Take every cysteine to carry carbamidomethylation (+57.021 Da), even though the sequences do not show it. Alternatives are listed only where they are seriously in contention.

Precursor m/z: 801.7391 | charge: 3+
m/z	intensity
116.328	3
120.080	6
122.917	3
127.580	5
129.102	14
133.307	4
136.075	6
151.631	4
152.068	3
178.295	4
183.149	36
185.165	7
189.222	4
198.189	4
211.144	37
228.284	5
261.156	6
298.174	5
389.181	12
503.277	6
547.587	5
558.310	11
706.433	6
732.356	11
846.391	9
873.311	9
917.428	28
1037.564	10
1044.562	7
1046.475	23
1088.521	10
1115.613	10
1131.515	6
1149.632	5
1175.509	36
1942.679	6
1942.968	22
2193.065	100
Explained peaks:
| m/z | ion |
|---|---|
| 261.156 | y2 +NK |
| 503.277 | y4 +LE |
| 732.356 | y6 +ND |
| 846.391 | y7 +N |
| 917.428 | y8 +A |
| 1046.475 | y9 +E |
| 1175.509 | y10 +E |
| 1942.968 | y17 |
| 2193.065 | y19 +SY |
| 211.144 | b2 +(+26.02)-LA |
| 298.174 | b3 +S |
| 1044.562 | b9 |
| 1115.613 | b10 +A |
| 558.310 | b10^2 |
| 129.102 | y1-H2O |
| 1088.521 | y19-NH3^2 |
| 183.149 | a2 |
| 136.075 | immonium Y |
Candidate: (+26.02)-LASYLDKVQALEEANNDLENK
Confidence: 80%

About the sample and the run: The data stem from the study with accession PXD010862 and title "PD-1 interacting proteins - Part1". Species: Mus musculus. Sample details: material: CD4+ effector T cells; extract: Strep-Tactin affinity purification of PD-1 complexes. Proteolysis: trypsin. Instrument | Orbitrap Fusion Lumos. Charge deconvolution was applied to those fragments whose charge was readable.